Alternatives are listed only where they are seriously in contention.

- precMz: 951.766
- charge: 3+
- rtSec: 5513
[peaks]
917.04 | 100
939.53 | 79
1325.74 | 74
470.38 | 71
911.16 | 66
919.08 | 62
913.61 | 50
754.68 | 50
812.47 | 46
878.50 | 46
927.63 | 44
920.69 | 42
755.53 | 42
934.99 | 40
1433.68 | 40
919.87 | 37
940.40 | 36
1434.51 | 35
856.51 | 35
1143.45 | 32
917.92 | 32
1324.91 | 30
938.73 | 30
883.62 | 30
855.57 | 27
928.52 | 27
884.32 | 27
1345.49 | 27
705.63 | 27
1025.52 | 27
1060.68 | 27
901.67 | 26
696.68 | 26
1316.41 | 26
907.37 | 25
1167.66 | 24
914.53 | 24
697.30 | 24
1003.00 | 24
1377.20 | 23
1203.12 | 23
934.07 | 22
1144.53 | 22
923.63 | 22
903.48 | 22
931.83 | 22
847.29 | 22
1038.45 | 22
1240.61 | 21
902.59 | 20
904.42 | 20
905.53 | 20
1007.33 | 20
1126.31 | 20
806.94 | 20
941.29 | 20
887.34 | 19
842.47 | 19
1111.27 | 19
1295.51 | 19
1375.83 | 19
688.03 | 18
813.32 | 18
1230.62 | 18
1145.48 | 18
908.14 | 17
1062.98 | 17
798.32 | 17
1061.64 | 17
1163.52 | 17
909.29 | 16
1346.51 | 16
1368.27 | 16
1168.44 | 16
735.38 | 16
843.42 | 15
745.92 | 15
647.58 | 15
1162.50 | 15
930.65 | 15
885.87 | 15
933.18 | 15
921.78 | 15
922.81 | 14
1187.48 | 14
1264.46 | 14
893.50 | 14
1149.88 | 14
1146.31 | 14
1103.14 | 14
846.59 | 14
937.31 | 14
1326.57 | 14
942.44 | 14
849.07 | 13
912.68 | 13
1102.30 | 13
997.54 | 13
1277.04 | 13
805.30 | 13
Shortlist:
  HLS[+79.9663]NVSSTGSIDMVDSPQLATLADEVS (confidence 0.25)
  HLSNVS[+79.9663]STGSIDMVDSPQLATLADEVS (confidence 0.20)
  HLSNVSS[+79.9663]TGSIDMVDSPQLATLADEVS (confidence 0.20)
  HLSNVSSTGS[+79.9663]IDMVDSPQLATLADEVS (confidence 0.20)
The fragments leave the site open.
Protein match: Microtubule-associated protein tau (Mapt, P10637); Organism: Mus musculus; Observed mass: 2852.276 Da
Annotated peaks (best match): b14^2 (754.68); y8 or b7 (805.30); b16-98^2 (806.94); b15^2 (812.47); p-98^3 (919.08); b20^2 (1060.68); b21^2 (1111.27); y11 (1143.45); y11 iso1 (1144.53); b11 (1163.52); b22^2 (1167.66); b23^2 (1203.12); y12 (1230.62); b25^2 (1324.91)

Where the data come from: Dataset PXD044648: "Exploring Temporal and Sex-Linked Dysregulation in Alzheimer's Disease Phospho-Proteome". Sample species: Mus musculus. Digestion of the proteins employed trypsin. Fragmentation: CID; instrument: LTQ Orbitrap Elite. MS2 resolution: low (0.5 m/z tolerance).